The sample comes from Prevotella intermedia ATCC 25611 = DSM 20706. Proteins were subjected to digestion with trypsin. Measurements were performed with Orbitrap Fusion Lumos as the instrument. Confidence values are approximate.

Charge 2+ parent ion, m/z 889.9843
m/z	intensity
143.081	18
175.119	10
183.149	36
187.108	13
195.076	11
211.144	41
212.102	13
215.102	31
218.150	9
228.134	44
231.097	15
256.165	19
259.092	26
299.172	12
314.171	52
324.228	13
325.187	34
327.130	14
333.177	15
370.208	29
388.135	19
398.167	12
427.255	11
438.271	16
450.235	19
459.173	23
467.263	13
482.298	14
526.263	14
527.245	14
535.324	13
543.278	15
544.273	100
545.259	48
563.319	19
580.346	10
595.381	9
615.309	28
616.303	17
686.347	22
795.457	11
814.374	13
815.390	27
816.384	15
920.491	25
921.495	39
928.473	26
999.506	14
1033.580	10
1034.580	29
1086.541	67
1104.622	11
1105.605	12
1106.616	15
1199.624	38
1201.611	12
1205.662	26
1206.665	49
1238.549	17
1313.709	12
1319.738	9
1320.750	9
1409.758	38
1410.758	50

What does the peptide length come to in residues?
Its length is 18 residues.

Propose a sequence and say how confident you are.
AALNPIISAIEAAPNDAK, probability 0.99

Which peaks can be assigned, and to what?
b2 = 143.081, y2 = 218.150, b3 = 256.165, internal-ALN = 299.172, internal-AIE = 314.171, internal-PII = 324.228, internal-LNP = 325.187, internal-PND = 327.130, y3 = 333.177, b4 = 370.208, internal-APND = 398.167, internal-LNPI = 438.271, b5-NH3 = 450.235, b5 = 467.263, internal-PIISA = 482.298, y5-H2O = 526.263, y5-NH3 = 527.245, y5 = 544.273, b6-NH3 = 563.319, b6 = 580.346, internal-PIISAI = 595.381, y6 = 615.309, y7 = 686.347, y8 = 815.390, y9 = 928.473, y10 = 999.506, y11 = 1086.541, y12 = 1199.624, y14 = 1409.758, y14 iso1 = 1410.758

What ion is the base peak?
It is y5 at m/z 544.273: the last 5 residues (PNDAK), charge 1+.